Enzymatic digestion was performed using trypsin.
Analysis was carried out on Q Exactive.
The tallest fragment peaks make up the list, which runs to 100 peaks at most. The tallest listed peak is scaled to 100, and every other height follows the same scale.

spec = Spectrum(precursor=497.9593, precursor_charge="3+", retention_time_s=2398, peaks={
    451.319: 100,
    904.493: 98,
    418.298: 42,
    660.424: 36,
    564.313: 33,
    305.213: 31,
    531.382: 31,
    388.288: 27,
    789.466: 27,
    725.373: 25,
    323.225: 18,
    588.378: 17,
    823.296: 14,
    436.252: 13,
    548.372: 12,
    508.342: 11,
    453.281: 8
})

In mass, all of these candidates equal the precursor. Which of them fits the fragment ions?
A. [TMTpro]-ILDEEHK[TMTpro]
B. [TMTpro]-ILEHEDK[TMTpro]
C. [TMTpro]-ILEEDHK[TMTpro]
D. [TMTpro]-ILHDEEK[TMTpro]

Option C, [TMTpro]-ILEEDHK[TMTpro]. b and y ion matches: 5 for A, 4 for B, 7 for C and 3 for D.

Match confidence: 99%
Assigned peaks: [(305.213, "cleaved tag"), (418.298, "b1"), (451.319, "y1"), (531.382, "b2"), (588.378, "y2"), (660.424, "b3"), (789.466, "b4"), (904.493, "b5")]